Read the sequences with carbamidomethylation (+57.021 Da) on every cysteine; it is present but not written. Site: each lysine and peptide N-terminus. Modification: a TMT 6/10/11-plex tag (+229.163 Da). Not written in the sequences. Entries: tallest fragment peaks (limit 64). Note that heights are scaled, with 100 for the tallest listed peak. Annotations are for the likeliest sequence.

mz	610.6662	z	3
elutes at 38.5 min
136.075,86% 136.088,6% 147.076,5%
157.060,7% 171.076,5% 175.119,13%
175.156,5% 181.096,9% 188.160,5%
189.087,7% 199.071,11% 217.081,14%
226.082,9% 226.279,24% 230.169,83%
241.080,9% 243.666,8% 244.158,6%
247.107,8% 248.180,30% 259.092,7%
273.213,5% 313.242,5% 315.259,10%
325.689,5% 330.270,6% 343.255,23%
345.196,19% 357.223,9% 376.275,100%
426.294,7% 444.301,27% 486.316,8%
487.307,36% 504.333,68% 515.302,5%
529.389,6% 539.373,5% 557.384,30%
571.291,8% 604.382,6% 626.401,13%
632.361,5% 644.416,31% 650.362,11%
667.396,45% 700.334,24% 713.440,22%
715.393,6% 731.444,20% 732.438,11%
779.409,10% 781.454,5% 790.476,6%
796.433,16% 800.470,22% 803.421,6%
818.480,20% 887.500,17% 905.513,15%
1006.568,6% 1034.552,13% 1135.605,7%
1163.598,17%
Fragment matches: 376.275: y1+ | 504.333: y2+ | 667.396: y3+ | 796.433: y4+ | 343.255: b1+ | 444.301: b2+ | 557.384: b3+ | 644.416: b4+ | 731.444: b5+ | 818.480: b6+ | 905.513: b7+ | 1034.552: b8+ | 1163.598: b9+ | 487.307: y2-NH3+ | 244.158: y2-NH3++ | 325.689: y3-NH3++ | 779.409: y4-NH3+ | 426.294: b2-H2O+ | 539.373: b3-H2O+ | 626.401: b4-H2O+ | 713.440: b5-H2O+ | 800.470: b6-H2O+ | 887.500: b7-H2O+ | 315.259: a1+ | 529.389: a3+ | 1135.605: a9+ | 189.087: SE-CO internal | 199.071: SE-H2O internal | 217.081: SE internal | 241.080: EE-H2O internal | 259.092: EE internal | 136.075: imm Y | 230.169: intact tag
Peptide candidates:
  ITLSSSSEEYQK	almost certain
Formula: C74[13C]8H134N16[15N]2O28
Calculated mass: 1828.9824 Da
Precursor mass error: -3.1 ppm
Protein's organism: Homo sapiens

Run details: The sample was prepared from Homo sapiens. Sample conditions: strain: SaOS-2; material: osteosarcoma cells; tmt mix: MST4 overexpression and empty vector control, three replicates each. Digestion protease: trypsin. Run on Orbitrap Fusion, fragmented with HCD.